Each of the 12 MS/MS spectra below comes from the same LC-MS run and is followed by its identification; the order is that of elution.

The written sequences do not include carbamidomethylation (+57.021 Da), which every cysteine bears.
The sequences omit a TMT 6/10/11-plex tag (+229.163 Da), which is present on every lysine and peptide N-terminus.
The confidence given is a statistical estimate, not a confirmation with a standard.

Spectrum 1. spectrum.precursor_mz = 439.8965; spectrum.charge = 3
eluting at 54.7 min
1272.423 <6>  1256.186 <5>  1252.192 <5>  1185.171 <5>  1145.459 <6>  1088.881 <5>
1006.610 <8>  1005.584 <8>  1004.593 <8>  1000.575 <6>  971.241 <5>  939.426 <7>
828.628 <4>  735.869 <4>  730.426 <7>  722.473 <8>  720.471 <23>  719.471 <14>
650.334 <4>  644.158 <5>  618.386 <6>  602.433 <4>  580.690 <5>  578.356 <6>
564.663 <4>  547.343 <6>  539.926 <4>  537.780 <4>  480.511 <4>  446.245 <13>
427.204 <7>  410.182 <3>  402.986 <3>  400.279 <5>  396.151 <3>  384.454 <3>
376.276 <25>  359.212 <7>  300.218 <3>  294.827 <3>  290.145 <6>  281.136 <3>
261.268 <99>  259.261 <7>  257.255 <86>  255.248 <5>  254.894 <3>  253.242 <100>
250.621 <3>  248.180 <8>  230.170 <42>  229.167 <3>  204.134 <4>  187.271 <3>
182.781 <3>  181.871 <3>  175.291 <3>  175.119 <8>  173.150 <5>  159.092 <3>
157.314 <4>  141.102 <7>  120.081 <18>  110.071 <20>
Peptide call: ESFGQLHDR
Certainty: 0.90
PTMs: only the fixed ones; Calculated mass: 1316.6676 Da; Precursor error: +0.1 ppm; Taxon: Mytilus galloprovincialis; Stretches of unproven order: F3-G4, Q5-L6
Marked peaks:
y1: 175.119
y2: 290.145
y3: 427.204
b1: 359.212
b2: 446.245
b4: 650.334
y3-17: 410.182
H immonium: 110.071
F immonium: 120.081
intact tag: 230.170

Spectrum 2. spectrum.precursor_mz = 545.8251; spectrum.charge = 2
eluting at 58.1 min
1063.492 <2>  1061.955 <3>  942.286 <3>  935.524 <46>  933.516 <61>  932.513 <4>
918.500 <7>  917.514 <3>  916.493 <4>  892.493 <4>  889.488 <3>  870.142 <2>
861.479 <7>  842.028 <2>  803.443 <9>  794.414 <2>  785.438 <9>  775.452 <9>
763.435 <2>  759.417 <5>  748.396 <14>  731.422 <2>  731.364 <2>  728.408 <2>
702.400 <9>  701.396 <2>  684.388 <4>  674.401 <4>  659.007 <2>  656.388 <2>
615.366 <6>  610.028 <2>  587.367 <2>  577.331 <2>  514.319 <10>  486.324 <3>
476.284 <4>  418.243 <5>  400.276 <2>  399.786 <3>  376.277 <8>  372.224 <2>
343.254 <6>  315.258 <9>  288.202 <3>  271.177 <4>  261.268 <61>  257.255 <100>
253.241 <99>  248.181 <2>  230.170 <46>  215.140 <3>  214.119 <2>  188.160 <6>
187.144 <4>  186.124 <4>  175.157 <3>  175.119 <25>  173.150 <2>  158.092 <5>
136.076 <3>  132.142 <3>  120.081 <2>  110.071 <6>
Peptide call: IGNTSTIR
Certainty: 0.99
PTMs: only the fixed ones; Calculated mass: 1089.6345 Da; Precursor error: +1.0 ppm; Taxon: Mytilus galloprovincialis; Stretches of unproven order: none
Marked peaks:
y1: 175.119
y2: 288.202
y4: 476.284
y5: 577.331
y7: 748.396
b1: 343.254
b2: 400.276
b3: 514.319
b4: 615.366
b5: 702.400
b6: 803.443
y1-17: 158.092
y2-17: 271.177
y3-17: 372.224
y7-17: 731.364
b5-18: 684.388
b6-18: 785.438
a1: 315.258
a3: 486.324
a5: 674.401
a6: 775.452
intact tag: 230.170

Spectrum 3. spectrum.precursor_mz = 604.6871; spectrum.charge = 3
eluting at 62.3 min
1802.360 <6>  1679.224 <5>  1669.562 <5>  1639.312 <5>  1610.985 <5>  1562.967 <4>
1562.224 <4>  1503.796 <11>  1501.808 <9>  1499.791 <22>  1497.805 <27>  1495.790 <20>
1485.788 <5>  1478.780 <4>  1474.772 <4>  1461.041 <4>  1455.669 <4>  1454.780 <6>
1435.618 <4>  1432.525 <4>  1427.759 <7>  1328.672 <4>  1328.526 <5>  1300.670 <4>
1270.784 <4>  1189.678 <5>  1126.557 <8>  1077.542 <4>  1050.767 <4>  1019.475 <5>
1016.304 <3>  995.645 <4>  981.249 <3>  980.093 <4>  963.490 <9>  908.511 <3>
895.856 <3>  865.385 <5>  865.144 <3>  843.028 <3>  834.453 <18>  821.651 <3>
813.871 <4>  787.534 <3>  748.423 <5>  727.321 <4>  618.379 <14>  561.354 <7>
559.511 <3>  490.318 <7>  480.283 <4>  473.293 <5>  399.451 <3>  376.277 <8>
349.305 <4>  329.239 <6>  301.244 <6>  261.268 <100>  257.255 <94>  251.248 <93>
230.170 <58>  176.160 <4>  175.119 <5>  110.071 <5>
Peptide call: VKYESEGANK
Certainty: 0.90
PTMs: only the fixed ones; Calculated mass: 1811.0397 Da; Precursor error: -0.2 ppm; Stretches of unproven order: S5-E6
Marked peaks:
y1: 376.277
y2: 490.318
y3: 561.354
y4: 618.379
y6: 834.453
y7: 963.490
y8: 1126.557
b1: 329.239
y2-17: 473.293
a1: 301.244
intact tag: 230.170

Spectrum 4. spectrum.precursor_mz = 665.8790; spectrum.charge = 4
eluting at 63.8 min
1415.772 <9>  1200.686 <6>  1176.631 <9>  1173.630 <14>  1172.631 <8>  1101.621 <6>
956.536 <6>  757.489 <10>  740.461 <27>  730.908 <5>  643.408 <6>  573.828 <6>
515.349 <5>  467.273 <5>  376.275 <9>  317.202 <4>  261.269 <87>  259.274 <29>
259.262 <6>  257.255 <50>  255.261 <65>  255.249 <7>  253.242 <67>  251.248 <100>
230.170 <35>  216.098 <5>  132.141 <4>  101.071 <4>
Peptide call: SGSKDVNVSQVQSEPQRK
Certainty: 0.90
PTMs: only the fixed ones; Calculated mass: 2659.4862 Da; Precursor error: +0.3 ppm; Taxon: Mytilus galloprovincialis; Stretches of unproven order: G2-D5, V6-N7, S9-Q10, Q12-E14, P15-R17
Marked peaks:
y1: 376.275
y4: 757.489
y7: 1101.621
y8: 1200.686
y10: 1415.772
b1: 317.202
b5(2+): 467.273
b7(2+): 573.828
b10(2+): 730.908
y2-17: 515.349
y3-17: 643.408
y4-17: 740.461
y6-17: 956.536
Q immonium: 101.071
intact tag: 230.170

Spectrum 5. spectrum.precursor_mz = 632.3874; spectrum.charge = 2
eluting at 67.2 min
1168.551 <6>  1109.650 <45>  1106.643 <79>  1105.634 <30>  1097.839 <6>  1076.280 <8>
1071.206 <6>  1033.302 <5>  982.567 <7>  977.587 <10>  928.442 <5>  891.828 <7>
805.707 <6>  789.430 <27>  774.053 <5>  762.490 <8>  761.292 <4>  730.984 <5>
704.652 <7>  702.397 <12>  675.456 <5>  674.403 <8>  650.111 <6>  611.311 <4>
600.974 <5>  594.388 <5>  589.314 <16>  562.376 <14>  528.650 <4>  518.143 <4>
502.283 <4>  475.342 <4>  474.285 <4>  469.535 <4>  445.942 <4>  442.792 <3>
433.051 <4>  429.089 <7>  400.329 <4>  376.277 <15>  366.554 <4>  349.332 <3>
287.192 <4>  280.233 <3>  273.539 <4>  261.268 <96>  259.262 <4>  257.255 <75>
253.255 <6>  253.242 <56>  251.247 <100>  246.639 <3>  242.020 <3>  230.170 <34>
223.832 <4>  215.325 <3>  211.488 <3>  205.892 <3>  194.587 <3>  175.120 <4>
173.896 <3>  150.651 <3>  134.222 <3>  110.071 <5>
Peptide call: GSQSISVK
Certainty: 0.90
PTMs: only the fixed ones; Calculated mass: 1262.7600 Da; Precursor error: +0.2 ppm; Taxon: Mytilus galloprovincialis; Stretches of unproven order: S2-Q3
Marked peaks:
y1: 376.277
y2: 475.342
y3: 562.376
y4: 675.456
y5: 762.490
y7: 977.587
b1: 287.192
b3: 502.283
b4: 589.314
b5: 702.397
b6: 789.430
a3: 474.285
a5: 674.403
intact tag: 230.170

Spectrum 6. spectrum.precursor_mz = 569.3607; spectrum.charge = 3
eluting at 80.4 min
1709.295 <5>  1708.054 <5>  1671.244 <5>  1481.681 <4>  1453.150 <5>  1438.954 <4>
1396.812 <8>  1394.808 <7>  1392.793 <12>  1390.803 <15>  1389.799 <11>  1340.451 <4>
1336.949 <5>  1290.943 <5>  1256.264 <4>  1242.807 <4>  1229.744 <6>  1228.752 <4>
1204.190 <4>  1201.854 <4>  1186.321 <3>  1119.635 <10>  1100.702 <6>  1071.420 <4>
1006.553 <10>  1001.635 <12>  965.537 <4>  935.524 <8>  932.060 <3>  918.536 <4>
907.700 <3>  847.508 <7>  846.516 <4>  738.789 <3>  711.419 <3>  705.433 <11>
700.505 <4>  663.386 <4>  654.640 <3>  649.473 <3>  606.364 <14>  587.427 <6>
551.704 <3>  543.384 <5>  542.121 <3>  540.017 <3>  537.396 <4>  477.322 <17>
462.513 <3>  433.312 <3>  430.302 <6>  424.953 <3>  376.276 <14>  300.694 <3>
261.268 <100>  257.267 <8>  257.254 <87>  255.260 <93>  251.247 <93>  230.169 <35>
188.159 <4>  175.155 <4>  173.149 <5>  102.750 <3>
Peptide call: KLATEVETK
Certainty: 0.99
PTMs: only the fixed ones; Calculated mass: 1705.0594 Da; Precursor error: +0.5 ppm; Taxon: Mytilus galloprovincialis; Stretches of unproven order: T4-E5
Marked peaks:
y1: 376.276
y2: 477.322
y3: 606.364
y4: 705.433
y6: 935.524
y7: 1006.553
y8: 1119.635
b1: 587.427
b2: 700.505
b5: 1001.635
b6: 1100.702
b7: 1229.744
intact tag: 230.169

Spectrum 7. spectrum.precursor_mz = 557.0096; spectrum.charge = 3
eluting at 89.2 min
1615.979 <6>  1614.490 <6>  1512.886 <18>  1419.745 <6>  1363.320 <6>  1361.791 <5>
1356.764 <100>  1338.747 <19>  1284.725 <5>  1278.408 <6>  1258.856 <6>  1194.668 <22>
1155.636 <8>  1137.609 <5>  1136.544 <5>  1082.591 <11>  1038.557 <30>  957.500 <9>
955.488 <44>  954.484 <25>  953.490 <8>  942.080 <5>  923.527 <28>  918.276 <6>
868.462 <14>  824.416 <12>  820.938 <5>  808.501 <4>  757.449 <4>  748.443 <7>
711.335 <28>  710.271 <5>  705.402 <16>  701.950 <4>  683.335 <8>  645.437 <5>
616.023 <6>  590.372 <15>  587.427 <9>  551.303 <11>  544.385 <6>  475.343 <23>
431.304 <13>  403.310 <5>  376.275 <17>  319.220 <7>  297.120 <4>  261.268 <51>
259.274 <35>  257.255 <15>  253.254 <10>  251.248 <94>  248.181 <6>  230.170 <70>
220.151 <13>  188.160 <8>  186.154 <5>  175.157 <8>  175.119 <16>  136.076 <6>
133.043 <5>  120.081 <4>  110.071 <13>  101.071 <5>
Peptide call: KLTYDDVK
Certainty: 0.90
PTMs: only the fixed ones; Calculated mass: 1668.0067 Da; Precursor error: +0.2 ppm; Taxon: Mytilus galloprovincialis; Stretches of unproven order: L2-T3
Marked peaks:
y1: 376.275
y2: 475.343
y3: 590.372
y4: 705.402
y5: 868.462
y7: 1082.591
b1: 587.427
b6: 1194.668
Y immonium: 136.076
intact tag: 230.170

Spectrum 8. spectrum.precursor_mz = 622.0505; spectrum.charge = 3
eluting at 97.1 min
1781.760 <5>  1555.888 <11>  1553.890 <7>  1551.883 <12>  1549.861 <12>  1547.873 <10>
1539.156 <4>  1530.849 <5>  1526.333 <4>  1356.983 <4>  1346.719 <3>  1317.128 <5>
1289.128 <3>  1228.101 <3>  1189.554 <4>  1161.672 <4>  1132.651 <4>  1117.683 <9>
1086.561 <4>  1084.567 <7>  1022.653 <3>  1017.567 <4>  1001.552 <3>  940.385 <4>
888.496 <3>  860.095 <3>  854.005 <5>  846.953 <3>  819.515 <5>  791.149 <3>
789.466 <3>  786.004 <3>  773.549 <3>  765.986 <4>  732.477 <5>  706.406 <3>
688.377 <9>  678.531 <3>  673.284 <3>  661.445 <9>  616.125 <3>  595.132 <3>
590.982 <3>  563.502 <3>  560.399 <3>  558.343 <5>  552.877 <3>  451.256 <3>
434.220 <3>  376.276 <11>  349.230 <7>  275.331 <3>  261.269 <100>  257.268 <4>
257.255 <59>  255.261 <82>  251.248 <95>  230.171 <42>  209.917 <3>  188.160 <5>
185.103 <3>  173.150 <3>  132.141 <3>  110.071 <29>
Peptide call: TELDKSATALK
Certainty: 0.90
PTMs: only the fixed ones; Calculated mass: 1863.1286 Da; Precursor error: +0.6 ppm; Taxon: Mytilus galloprovincialis; Stretches of unproven order: T1-D4, A9-L10
Marked peaks:
y1: 376.276
y3: 560.399
y4: 661.445
y5: 732.477
y6: 819.515
b4: 688.377
b6: 1132.651
intact tag: 230.171

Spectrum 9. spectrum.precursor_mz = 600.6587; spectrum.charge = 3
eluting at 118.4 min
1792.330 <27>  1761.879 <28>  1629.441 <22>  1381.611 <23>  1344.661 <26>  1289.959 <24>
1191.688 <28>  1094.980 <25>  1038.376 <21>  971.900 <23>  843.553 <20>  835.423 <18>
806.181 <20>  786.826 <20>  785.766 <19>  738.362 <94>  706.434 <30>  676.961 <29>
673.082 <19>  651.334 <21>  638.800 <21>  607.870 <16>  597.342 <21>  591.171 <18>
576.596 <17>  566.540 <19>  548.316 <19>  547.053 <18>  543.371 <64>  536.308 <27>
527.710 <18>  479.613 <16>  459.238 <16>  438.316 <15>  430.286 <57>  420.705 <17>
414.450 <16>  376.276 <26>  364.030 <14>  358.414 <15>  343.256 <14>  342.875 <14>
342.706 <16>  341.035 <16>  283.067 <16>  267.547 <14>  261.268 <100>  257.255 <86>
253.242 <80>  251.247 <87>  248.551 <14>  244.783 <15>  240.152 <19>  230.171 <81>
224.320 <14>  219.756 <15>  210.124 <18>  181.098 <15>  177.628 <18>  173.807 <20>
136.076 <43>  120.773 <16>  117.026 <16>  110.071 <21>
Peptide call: ISIYTGTPSDCK
Certainty: 0.99
PTMs: only the fixed ones; Calculated mass: 1798.9541 Da; Precursor error: +0.1 ppm; Taxon: Mytilus galloprovincialis; Stretches of unproven order: T5-T7
Marked peaks:
y1: 376.276
y2: 536.308
y3: 651.334
y4: 738.362
y5: 835.423
b1: 343.256
b2: 430.286
b3: 543.371
b4: 706.434
Y immonium: 136.076
intact tag: 230.171

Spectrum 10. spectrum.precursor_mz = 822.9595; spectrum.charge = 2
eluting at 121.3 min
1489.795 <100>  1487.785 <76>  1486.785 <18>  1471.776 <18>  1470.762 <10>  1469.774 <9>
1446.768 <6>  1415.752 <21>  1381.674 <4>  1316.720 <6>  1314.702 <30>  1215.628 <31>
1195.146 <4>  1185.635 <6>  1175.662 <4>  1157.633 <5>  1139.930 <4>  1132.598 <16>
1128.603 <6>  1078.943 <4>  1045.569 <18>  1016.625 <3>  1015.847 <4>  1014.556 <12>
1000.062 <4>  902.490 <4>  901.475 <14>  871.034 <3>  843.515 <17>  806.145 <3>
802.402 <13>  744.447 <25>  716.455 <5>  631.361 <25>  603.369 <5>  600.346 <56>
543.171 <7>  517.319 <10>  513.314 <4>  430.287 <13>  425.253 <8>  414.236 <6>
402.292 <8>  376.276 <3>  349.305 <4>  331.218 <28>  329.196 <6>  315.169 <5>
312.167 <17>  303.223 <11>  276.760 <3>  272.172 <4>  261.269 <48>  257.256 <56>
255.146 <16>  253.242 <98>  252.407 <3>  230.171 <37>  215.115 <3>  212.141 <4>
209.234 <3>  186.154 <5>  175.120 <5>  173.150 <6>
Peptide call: TVSNLVSDSALGPR
Certainty: 0.99
PTMs: only the fixed ones; Calculated mass: 1643.9045 Da; Precursor error: -0.1 ppm; Taxon: Mytilus galloprovincialis; Stretches of unproven order: S7-D8, A10-L11
Marked peaks:
y1: 175.120
y2: 272.172
y3: 329.196
y5: 513.314
y6: 600.346
y8: 802.402
y9: 901.475
y10: 1014.556
y11: 1128.603
y12: 1215.628
y13: 1314.702
b1: 331.218
b2: 430.287
b3: 517.319
b4: 631.361
b5: 744.447
b6: 843.515
b8: 1045.569
b9: 1132.598
b11: 1316.720
y2-17: 255.146
y3-17: 312.167
y4-17: 425.253
b10-18: 1185.635
a1: 303.223
a2: 402.292
a4: 603.369
a5: 716.455
internal SNL: 315.169
internal VSNL: 414.236
intact tag: 230.171

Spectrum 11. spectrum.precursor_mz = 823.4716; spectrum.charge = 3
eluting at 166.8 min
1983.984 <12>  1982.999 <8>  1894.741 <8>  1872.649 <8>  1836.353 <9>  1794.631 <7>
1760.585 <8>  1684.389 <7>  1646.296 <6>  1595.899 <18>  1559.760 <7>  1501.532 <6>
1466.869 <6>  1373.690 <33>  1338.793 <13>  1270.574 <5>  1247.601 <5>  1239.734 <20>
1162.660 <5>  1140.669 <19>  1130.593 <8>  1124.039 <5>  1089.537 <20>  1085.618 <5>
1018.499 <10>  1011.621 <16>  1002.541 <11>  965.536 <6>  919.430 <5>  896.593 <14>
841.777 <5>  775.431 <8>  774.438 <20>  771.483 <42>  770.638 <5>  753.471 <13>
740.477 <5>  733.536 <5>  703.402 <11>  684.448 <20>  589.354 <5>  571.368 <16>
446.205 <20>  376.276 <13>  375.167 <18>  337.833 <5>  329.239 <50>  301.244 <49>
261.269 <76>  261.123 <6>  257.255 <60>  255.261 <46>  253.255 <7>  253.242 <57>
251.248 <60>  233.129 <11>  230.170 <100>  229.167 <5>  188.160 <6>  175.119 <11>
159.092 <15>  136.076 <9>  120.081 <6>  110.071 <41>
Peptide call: VPYNAVEQVVEDYKK
Certainty: 0.99
PTMs: only the fixed ones; Calculated mass: 2467.3931 Da; Precursor error: -0.1 ppm; Taxon: Mytilus galloprovincialis; Stretches of unproven order: P2-Y3
Marked peaks:
y1: 376.276
y2: 733.536
y3: 896.593
y4: 1011.621
y5: 1140.669
y6: 1239.734
y7: 1338.793
y8: 1466.869
y9: 1595.899
b1: 329.239
b3: 589.354
b4: 703.402
b5: 774.438
b7: 1002.541
b8: 1130.593
a1: 301.244
internal PYN: 375.167
internal PYNA: 446.205
Y immonium: 136.076
intact tag: 230.170

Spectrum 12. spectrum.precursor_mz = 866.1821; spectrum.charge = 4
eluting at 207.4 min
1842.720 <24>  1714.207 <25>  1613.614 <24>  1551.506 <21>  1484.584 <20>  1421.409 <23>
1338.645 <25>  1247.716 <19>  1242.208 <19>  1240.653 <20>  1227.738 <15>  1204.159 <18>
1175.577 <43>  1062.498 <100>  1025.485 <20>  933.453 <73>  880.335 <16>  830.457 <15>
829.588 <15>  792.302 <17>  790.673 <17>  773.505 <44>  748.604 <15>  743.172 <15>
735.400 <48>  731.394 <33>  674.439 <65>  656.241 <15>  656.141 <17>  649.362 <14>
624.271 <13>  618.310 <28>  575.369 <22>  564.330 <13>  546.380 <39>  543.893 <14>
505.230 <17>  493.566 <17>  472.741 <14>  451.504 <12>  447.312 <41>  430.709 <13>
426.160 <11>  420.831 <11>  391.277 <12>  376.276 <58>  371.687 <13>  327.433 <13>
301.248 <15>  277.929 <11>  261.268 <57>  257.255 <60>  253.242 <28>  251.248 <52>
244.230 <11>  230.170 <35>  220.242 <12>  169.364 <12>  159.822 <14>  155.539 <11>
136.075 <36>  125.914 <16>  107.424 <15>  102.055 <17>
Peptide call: DCILSDEIYCPPETSVLLASYACQAK
Certainty: 0.90
PTMs: only the fixed ones; Calculated mass: 3460.6970 Da; Precursor error: +0.7 ppm; Taxon: Mytilus galloprovincialis; Stretches of unproven order: D1-C2, S5-D6, C10-L17, L18-A22
Marked peaks:
y1: 376.276
y2: 447.312
y3: 575.369
y4: 735.400
y9: 1240.653
b2: 505.230
b3: 618.310
b4: 731.394
b6: 933.453
b7: 1062.498
b8: 1175.577
b9: 1338.645
E immonium: 102.055
Y immonium: 136.075
intact tag: 230.170

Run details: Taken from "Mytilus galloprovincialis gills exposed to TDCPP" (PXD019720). Organism(s): Mytilus galloprovincialis. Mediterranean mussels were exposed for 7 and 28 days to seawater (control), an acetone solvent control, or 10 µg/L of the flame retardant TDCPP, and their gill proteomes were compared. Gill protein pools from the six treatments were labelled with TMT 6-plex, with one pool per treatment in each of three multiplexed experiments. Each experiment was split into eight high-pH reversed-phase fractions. The sample: run type: fraction series; material: gills; mixed conditions: control, solvent control (acetone) and TDCPP 10 µg/L at 7 and 28 days; extract: high pH reversed-phase peptide fraction; fraction: fraction 5. Proteolysis: trypsin. Measured on LTQ Orbitrap Elite.